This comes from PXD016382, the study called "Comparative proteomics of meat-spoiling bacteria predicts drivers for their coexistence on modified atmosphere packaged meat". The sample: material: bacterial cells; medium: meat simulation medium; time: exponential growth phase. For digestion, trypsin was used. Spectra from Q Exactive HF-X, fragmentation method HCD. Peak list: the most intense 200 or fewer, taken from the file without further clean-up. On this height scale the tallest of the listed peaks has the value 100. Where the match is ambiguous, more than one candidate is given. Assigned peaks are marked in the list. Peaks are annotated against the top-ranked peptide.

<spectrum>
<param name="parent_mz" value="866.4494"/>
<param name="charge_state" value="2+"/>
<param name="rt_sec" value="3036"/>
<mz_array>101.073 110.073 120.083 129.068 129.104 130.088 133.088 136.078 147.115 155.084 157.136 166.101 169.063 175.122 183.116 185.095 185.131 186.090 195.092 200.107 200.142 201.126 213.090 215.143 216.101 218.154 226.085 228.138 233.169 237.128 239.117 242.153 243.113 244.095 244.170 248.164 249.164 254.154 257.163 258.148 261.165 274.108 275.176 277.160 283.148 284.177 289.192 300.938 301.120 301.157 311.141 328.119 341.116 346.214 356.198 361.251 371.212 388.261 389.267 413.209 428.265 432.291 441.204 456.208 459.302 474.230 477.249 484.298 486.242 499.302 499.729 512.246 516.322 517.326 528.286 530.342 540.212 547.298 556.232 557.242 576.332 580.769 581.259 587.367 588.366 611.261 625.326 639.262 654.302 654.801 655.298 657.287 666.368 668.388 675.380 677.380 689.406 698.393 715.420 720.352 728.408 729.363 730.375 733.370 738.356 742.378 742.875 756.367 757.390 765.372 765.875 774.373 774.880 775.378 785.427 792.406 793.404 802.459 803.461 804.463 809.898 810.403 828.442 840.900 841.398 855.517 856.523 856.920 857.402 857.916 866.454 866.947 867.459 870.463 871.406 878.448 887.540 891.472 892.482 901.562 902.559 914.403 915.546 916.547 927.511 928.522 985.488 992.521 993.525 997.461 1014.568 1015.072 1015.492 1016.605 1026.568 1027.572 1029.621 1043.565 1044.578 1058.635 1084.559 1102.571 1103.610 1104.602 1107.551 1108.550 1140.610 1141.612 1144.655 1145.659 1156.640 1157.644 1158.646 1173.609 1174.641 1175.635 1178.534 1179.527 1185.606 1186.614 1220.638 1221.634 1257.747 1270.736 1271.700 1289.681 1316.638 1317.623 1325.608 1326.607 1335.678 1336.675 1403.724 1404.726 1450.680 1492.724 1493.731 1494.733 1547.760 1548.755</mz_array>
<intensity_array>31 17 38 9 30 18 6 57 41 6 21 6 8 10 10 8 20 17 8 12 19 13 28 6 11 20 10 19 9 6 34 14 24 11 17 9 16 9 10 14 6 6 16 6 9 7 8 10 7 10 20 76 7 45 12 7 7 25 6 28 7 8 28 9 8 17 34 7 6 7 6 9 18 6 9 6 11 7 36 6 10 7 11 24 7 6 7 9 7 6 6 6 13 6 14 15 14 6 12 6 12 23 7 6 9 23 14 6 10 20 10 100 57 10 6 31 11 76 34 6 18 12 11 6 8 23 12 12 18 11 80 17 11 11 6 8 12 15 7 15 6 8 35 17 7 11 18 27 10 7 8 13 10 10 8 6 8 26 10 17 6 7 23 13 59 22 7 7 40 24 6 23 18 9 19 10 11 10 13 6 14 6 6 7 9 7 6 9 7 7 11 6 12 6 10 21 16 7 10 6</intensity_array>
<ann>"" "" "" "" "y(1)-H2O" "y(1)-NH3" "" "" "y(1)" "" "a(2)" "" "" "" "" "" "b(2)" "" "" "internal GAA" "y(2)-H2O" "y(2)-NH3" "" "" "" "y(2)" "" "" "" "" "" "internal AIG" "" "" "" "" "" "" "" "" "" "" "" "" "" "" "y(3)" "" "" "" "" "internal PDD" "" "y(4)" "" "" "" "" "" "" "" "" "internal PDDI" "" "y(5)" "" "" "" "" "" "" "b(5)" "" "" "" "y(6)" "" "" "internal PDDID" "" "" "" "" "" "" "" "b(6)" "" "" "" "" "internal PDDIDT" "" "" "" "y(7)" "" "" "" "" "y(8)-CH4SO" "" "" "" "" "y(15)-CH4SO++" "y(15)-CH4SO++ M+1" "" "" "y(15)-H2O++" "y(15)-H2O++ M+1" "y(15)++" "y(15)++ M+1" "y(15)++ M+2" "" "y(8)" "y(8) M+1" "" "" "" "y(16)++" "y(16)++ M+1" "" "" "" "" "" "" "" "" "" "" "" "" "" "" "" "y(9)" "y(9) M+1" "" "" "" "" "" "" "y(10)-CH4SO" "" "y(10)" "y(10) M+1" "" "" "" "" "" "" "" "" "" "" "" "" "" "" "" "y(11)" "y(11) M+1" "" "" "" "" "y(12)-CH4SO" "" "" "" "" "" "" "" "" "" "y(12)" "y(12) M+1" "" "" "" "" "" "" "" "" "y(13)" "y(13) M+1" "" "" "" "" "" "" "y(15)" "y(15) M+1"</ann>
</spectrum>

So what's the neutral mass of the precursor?
Subtract 1.00728 from the m/z and multiply the result by 2: 1730.884 Da.

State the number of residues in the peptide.
Number of residues: 17.

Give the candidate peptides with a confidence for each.
IAPDDIDTVDM[Oxidation]AIGAAK
P(correct): 90%

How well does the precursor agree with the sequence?
The theoretical value, m/z 866.4271, yields a relative error of +25.7 ppm.